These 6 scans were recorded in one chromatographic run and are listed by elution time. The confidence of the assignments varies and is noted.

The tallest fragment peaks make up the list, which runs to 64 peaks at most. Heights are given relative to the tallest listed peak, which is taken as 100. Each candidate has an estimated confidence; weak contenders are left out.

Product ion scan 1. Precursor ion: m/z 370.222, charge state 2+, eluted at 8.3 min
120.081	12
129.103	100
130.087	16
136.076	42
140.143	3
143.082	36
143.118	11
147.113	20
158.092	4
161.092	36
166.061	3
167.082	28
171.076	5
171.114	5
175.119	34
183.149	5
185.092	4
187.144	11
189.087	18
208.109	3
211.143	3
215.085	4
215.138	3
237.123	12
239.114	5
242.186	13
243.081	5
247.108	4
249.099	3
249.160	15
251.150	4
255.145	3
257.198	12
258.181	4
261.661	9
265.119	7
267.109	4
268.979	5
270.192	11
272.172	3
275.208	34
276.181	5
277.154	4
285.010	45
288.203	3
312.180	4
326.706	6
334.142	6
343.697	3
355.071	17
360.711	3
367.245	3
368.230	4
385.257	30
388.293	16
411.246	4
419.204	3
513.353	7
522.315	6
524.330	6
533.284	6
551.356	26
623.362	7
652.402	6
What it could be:
#1 KGGHKGR: 0.60
Interpreted peaks: 175.119 [y(1)], 158.092 [y(1)-NH3]

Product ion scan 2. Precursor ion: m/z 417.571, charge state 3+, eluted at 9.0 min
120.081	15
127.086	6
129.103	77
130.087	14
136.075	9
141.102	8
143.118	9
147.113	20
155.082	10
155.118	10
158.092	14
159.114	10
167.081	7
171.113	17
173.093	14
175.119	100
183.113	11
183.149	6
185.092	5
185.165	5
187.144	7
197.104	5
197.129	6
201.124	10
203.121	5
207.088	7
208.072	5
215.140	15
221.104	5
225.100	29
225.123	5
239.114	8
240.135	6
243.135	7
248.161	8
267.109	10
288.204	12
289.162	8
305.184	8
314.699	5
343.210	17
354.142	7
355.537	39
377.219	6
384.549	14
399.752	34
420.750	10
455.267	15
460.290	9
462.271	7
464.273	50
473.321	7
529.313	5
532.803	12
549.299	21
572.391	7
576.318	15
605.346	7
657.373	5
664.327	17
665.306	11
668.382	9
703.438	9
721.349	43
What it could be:
#1 VSHELGPSLRR: 0.99
Interpreted peaks: 175.119 [y(1)], 314.699 [y(5)^2], 343.210 [y(6)^2], 399.752 [y(7)^2], 464.273 [y(8)^2], 532.803 [y(9)^2], 355.537 [y(9)^3], 576.318 [y(10)^2], 384.549 [y(10)^3], 158.092 [y(1)-NH3], 668.382 [y(6)-NH3], 455.267 [y(8)-H2O^2], 159.114 [a(2)], 354.142 [int. SHE]

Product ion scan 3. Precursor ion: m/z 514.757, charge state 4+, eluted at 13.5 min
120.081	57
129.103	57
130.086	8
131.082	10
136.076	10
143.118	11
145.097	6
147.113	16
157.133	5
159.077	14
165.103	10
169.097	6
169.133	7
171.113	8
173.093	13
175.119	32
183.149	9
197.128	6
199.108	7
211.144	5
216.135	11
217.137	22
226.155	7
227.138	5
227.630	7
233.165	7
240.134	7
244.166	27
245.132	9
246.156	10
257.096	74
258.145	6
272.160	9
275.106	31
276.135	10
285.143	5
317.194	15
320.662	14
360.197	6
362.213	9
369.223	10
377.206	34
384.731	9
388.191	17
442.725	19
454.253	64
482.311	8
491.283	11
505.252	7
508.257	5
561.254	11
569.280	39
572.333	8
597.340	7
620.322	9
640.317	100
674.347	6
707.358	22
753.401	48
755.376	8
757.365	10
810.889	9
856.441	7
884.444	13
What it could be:
#1 TGLFQTSKEDELSESKEK: 0.90
Interpreted peaks: 147.113 [y(1)], 491.283 [y(4)], 620.322 [y(5)], 707.358 [y(6)], 755.376 [y(13)^2], 159.077 [b(2)], 272.160 [b(3)], 129.103 [y(1)-H2O], 130.086 [y(1)-NH3], 258.145 [y(2)-H2O], 810.889 [y(14)-NH3^2], 131.082 [a(2)], 244.166 [a(3)], 120.081 [imm. F]

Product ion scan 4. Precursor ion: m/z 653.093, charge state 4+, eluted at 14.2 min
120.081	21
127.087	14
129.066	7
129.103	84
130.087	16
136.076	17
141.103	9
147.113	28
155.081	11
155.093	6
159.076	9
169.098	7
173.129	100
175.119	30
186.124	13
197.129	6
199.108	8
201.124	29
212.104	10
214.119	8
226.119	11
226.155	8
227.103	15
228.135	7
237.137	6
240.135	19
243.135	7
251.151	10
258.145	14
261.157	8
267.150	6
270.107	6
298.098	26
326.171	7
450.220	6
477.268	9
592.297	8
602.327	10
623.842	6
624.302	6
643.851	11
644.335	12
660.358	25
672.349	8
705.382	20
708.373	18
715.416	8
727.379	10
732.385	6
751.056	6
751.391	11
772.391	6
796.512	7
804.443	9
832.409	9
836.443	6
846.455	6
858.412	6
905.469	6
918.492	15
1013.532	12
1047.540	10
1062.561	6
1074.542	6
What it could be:
#1 SLGTAGPPSAVKAEPATGGKGDPLSSEK: 0.99
Interpreted peaks: 147.113 [y(1)], 450.220 [y(4)], 660.358 [y(6)], 832.409 [y(8)], 1074.542 [y(11)], 672.349 [y(14)^2], 772.391 [y(16)^2], 836.443 [y(17)^2], 1013.532 [y(21)^2], 708.373 [y(22)^3], 727.379 [y(23)^3], 751.056 [y(24)^3], 201.124 [b(2)], 258.145 [b(3)], 129.103 [y(1)-H2O], 130.087 [y(1)-NH3], 240.135 [b(3)-H2O], 173.129 [a(2)], 226.119 [int. AGP], 270.107 [int. GDP], 326.171 [int. DPL], 751.391 [y(24)^3 iso1]

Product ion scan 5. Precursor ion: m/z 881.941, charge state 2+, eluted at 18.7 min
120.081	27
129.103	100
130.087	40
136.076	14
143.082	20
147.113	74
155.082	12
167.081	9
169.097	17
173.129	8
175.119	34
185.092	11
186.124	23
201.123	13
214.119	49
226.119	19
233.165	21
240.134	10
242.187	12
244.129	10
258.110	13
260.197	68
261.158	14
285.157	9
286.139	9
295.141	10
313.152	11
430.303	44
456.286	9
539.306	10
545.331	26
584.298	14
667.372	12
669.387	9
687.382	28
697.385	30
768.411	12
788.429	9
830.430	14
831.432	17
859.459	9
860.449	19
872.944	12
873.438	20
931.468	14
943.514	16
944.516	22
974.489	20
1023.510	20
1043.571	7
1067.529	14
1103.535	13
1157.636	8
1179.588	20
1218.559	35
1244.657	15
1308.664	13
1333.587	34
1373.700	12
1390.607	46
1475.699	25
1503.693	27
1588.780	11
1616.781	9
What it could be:
#1 TLC(+57.02)SRVEEQDREIK: 0.90
Interpreted peaks: 147.113 [y(1)], 260.197 [y(2)], 545.331 [y(4)], 788.429 [y(6)], 831.432 [y(13)^2], 1103.535 [b(9)], 1218.559 [b(10)], 1503.693 [b(12)], 1616.781 [b(13)], 129.103 [y(1)-H2O], 130.087 [y(1)-NH3], 242.187 [y(2)-H2O], 1475.699 [a(12)], 1588.780 [a(13)], 872.944 [parent-H2O^2], 873.438 [parent-NH3^2]

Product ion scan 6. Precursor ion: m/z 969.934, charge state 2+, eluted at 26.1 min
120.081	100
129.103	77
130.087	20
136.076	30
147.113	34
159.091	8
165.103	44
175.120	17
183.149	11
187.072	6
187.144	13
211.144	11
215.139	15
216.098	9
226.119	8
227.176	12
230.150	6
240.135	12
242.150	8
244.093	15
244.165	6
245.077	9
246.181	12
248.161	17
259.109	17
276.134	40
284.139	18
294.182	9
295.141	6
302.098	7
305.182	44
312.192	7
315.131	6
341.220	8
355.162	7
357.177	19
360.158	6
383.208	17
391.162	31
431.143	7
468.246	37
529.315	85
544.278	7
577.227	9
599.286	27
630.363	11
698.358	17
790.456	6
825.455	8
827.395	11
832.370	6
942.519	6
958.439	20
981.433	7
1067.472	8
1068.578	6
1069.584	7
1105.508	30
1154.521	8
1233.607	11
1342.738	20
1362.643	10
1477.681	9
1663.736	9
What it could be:
#1 FQDADEKFMEVMYGTK: 0.99
Interpreted peaks: 147.113 [y(1)], 248.161 [y(2)], 305.182 [y(3)], 468.246 [y(4)], 599.286 [y(5)], 698.358 [y(6)], 827.395 [y(7)], 958.439 [y(8)], 1105.508 [y(9)], 1233.607 [y(10)], 1362.643 [y(11)], 1477.681 [y(12)], 1663.736 [y(14)], 832.370 [y(14)^2], 276.134 [b(2)], 391.162 [b(3)], 577.227 [b(5)], 981.433 [b(8)], 129.103 [y(1)-H2O], 130.087 [y(1)-NH3], 230.150 [y(2)-H2O], 259.109 [b(2)-NH3], 187.072 [int. DA], 216.098 [int. QD-CO], 244.093 [int. QD], 245.077 [int. DE], 302.098 [int. DAD], 315.131 [int. QDA], 360.158 [int. MEV], 431.143 [int. DADE], 120.081 [imm. F], 136.076 [imm. Y]

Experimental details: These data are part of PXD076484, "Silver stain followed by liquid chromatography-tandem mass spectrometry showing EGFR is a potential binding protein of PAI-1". Taxonomy: Homo sapiens. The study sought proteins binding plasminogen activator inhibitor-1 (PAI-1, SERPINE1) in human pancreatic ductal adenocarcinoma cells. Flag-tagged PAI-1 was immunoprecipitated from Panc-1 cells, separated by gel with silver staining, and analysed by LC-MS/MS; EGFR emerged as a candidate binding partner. Cleaved with trypsin. Instrument and fragmentation method: Q Exactive Plus, HCD.